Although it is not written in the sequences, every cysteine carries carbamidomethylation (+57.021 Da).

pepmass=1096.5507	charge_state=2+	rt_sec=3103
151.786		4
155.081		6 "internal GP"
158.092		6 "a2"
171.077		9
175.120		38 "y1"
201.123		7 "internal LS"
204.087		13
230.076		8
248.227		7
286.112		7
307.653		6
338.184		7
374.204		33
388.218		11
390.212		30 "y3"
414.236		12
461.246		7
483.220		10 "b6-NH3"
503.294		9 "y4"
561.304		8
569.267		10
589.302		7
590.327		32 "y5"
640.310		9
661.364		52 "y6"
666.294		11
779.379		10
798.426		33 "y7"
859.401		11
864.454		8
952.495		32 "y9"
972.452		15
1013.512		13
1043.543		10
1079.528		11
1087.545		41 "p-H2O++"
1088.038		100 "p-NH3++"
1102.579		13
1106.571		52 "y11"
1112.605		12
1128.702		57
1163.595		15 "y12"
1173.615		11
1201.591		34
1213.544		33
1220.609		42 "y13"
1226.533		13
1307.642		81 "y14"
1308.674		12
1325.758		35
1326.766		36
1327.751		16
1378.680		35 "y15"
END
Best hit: QGLSGGGGSLASGGPGPGHASLSQR (confidence 0.90)
Formula: C89H146N32O33
Backbone bonds with an ion: 12 of 24
Source protein: Transient receptor potential cation channel subfamily M member 4 (TRPM4, Q8TD43)
Position in protein: 831-855
Species: Homo sapiens
Neutral mass: 2191.087 Da
Order not shown by the fragments: Q1-L10, P15-G16, P17-G18, S23-Q24

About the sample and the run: Organism(s): Homo sapiens. Conditions of this sample: material: colon mucosa biopsy; clinical group: rheumatoid arthritis, gastrointestinal healthy; method: label-free LC-MS/MS, Q Exactive Plus, positive DDA. Protease used: trypsin. Fragment ions were generated by HCD.